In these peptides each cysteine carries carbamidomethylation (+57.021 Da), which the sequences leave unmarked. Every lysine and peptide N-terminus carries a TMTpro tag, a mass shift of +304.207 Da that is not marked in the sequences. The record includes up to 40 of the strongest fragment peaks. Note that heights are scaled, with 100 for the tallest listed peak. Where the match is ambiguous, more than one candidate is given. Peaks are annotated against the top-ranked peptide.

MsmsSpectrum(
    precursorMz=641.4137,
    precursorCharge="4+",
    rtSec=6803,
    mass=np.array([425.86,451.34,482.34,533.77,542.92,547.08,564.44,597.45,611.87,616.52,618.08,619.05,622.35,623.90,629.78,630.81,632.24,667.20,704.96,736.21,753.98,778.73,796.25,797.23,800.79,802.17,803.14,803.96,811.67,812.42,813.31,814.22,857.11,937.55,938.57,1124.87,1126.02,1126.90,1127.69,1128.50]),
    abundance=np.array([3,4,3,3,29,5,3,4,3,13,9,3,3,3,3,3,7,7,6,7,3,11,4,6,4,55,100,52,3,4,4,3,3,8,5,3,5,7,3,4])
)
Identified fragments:
m/z 451.34: y1+
m/z 564.44: y2+
m/z 937.55: y5+
m/z 736.21: y7++
m/z 857.11: y9++
m/z 597.45: b5++
m/z 542.92: b6+++
m/z 618.08: b8+++
m/z 938.57: y5+ 13C
Best match: KLLETKPEFLK
ID confidence: high, 99%
Calculated mass: 2561.6303 Da | Share of listed intensity explained: 18% | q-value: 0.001 | Residues whose order the peaks leave open: K1-L2, L3-E4, P7-E8

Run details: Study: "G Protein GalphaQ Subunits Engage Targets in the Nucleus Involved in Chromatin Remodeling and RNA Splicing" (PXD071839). The sample originates from Homo sapiens. Experimental condition: strain: HEK293A; material: cells; extract: streptavidin pulldown of biotinylated proteins; multiplexed conditions: Galphaq(Q209L)-TurboID, Galphaq(wild type)-TurboID, TurboID-CaaX control. Protein digestion was performed with trypsin. The peptide ions were fragmented by CID; the mass spectrometer was Orbitrap Fusion. Fragments were measured at unit resolution, so match them within 0.5 m/z.